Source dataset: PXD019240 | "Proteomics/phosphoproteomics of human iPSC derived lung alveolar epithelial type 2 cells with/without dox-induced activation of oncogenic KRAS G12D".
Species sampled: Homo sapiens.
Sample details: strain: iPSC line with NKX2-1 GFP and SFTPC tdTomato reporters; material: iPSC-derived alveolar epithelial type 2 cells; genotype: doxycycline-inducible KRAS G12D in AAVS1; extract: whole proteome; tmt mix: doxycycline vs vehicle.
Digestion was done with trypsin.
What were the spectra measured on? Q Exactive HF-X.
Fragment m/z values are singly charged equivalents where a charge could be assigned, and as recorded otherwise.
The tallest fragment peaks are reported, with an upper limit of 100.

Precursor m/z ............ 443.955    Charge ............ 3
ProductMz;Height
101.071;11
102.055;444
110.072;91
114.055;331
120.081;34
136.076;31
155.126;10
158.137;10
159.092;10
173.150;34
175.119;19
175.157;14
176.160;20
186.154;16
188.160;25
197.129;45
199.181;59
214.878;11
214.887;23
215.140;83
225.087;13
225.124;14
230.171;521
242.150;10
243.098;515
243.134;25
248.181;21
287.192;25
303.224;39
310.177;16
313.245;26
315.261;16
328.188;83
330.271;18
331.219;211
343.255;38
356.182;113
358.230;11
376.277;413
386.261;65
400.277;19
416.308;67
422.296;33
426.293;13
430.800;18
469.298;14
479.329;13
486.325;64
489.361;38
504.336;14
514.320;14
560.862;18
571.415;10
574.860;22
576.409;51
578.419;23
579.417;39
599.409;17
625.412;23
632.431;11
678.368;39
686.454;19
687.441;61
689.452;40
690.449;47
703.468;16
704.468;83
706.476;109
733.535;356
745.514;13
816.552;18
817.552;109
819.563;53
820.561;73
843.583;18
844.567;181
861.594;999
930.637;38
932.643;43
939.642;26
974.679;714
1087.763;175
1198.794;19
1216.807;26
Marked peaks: 376.277 y1 +K(+229.16); 733.535 y2 +K(+229.16); 861.594 y3 +Q; 974.679 y4 +I; 1087.763 y5 +L; 1216.807 y6 +E; 114.055 b1 +(+42.01)-A; 243.098 b2 +E; 356.182 b3 +L; 843.583 y3-H2O; 844.567 y3-NH3; 479.329 y4-NH3++; 1198.794 y6-H2O; 225.087 b2-H2O; 328.188 a3; 215.140 int EL-CO; 225.124 int EL-H2O; 242.150 int IQ; 243.134 int EL; 486.325 int QK(+229.16); 599.409 int IQK(+229.16); 101.071 Q immonium; 102.055 E immonium; 230.171 intact tag
Assignment: (+42.01)-AELIQK(+229.16)K(+229.16) (80%); alternatively (+42.01)-AEILQK(+229.16)K(+229.16) (15%)
I/L variants: identical fragment masses.